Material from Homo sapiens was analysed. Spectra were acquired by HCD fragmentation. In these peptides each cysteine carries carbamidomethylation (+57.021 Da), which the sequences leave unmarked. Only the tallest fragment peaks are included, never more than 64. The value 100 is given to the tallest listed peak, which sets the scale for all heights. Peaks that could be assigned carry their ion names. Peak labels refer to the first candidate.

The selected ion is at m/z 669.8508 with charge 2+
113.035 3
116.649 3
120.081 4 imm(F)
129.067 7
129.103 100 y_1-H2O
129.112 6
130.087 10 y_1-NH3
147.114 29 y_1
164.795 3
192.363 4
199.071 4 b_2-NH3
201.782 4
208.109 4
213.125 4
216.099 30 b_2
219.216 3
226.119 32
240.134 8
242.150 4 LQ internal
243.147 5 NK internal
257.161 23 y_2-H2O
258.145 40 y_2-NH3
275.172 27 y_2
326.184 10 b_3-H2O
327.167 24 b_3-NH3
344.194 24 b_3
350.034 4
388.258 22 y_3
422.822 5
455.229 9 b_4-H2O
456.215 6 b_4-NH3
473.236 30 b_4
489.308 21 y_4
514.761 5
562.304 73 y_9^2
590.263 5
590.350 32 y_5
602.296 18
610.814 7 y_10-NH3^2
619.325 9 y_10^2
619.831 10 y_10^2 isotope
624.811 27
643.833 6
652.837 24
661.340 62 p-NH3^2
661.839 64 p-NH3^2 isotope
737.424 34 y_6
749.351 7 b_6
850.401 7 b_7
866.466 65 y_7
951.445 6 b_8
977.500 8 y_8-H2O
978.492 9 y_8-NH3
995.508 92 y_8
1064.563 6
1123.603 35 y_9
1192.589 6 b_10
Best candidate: TNKEEFTTLQK
Posterior probability: 99%
Other contenders: -
Calculated mass: 1337.6827 Da | Precursor mass error: +3.2 ppm | Share of listed intensity explained: 84% | Backbone bonds with an ion: 10 of 10 | Stretches of unproven order: none